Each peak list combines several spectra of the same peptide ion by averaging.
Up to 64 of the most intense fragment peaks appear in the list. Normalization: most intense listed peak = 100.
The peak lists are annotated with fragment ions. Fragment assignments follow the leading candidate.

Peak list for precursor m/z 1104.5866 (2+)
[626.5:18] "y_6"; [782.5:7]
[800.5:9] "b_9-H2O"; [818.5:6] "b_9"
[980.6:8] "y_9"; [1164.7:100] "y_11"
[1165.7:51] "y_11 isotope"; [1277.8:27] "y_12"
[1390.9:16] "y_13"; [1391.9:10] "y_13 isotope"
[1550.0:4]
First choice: VVVTSSSSAIIPSPAWPAGEPR, 60%

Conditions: The sample is from Zea mays. MS2 fragmentation method: HCD. Fragment m/z values are accurate only to about 0.5.